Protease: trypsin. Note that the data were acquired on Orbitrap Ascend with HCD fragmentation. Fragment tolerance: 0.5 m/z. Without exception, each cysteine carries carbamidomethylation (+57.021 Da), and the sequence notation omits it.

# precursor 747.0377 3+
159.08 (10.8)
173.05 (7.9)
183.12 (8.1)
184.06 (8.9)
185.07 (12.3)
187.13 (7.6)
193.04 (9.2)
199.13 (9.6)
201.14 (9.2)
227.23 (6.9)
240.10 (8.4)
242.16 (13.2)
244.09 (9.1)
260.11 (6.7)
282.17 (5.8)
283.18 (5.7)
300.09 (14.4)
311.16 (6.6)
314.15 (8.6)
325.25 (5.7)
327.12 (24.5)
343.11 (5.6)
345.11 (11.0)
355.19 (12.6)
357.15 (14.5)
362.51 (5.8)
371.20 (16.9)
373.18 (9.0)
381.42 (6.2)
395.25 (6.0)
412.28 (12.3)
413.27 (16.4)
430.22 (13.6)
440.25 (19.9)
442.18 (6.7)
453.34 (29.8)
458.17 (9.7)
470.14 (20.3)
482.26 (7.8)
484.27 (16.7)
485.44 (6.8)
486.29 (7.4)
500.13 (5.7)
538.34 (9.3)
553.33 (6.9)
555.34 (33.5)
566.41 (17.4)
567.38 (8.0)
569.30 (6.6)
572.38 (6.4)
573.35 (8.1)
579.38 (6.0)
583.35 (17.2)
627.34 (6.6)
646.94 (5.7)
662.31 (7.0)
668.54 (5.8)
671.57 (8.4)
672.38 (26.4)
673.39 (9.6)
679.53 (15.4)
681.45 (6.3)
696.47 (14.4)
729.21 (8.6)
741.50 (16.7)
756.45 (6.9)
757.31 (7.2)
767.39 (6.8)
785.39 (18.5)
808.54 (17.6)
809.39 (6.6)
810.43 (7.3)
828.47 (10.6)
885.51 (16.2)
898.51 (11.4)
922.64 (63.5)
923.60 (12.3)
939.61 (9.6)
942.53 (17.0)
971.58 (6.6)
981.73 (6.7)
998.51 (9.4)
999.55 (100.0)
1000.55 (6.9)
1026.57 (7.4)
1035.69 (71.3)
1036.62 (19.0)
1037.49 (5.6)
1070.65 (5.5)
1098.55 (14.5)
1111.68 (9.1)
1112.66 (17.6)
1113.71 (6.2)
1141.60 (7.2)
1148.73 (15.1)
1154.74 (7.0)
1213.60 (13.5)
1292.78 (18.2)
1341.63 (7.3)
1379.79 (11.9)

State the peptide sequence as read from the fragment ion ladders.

Precursor: m/z 747.0377; charge: 3+; neutral mass: 2238.091 Da.

The y series is read from the C-terminus and starts from water plus a proton (19.018):
y? 242.16: +223.14 = an unresolved gap
y? 355.19: +113.03 = L/I
y? 484.27: +129.08 = E
y? 555.34: +71.07 = A
y? 741.50: +186.16 = W
y? 828.47: +86.97 = S
y? 885.51: +57.04 = G
y? 942.53: +57.02 = G
y? 1098.55: +156.02 = possibly R, or G + V
y? 1213.60: +115.05 = D
y? 1341.63: +128.03 = K/Q
From the final y ion to the whole peptide (MH+): 897.47 = an unresolved gap

b series | from N-terminus | start H+ (1.007):
b? 300.09: +299.08 = possibly L/I + W
b? 413.27: +113.18 = L/I
b? 573.35: +160.08 = C(+57.02)
b? 672.38: +99.03 = V
b? 785.39: +113.01 = L/I
b? 898.51: +113.12 = L/I
b? 1026.57: +128.06 = K/Q
b? 1141.60: +115.03 = D

So far the sequence reads [299.08]LCVLL(K/Q)D[156.02]GGSWAEL[223.14], with masses in place of the unread parts. Leu and Ile weigh the same, so both are written L.

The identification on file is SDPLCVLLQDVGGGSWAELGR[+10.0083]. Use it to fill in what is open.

Gap 299.08 -> SDP (299.112)
Gap 156.02 -> VG (156.090)
Gap 223.14 -> GR[+10.0083] (223.131)
Total: 2238.098 Da calculated, 2238.091 Da from the precursor.

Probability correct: 0.99
Identified fragments: y10 or b19++ = 999.55 | y5 = 555.34 | b6 = 672.38 | b7 = 785.39 | y9 = 942.53 | y6 = 741.50 | y4 = 484.27 | b4 = 413.27 | y8 = 885.51 | y11 = 1098.55 | b3 = 300.09 | y12 = 1213.60 | y2 = 242.16 | y3 = 355.19 | b2-H2O or y1 = 185.07 | b8 = 898.51 | W immonium = 159.08 | y7 = 828.47 | b6 isotope = 673.39 | y5-NH3 = 538.34 | y13++ = 671.57 | b5 = 573.35 | b9 = 1026.57 | y7-H2O = 810.43 | y13 = 1341.63 | b10 = 1141.60 | y4 isotope = 485.44 | b7-H2O = 767.39 | b4-H2O = 395.25 | b3-H2O = 282.17